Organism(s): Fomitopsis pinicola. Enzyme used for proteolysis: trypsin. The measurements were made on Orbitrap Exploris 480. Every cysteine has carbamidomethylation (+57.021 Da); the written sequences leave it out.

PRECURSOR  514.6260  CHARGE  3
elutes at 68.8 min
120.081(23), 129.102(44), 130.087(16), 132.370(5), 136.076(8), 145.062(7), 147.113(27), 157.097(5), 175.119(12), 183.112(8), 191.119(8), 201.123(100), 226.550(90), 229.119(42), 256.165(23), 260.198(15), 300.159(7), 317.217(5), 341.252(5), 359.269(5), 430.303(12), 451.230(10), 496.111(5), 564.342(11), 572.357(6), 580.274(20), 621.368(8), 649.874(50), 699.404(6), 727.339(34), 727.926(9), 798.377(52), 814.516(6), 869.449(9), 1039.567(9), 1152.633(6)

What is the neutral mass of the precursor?
A neutral mass of 1540.856 Da follows from (m/z − 1.00728) × 3.

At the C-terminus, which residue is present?
K, that is, lysine.

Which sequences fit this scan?
1) SGVGNAELLRDLGIK (confidence 0.99)

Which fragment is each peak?
y1-H2O: 129.10
y1-NH3: 130.09
b2: 145.06
y1: 147.11
y2: 260.20
y3: 317.22
y4: 430.30
y10++: 564.34
y11++: 621.37
y12++: 649.87
y13++: 699.40
y14++: 727.93
y7: 814.52
Likely also present: DLAFEFER [z=2] - y1 175.12, b2 229.12, y3 451.23, y4 580.27, y5 727.34, y6 798.38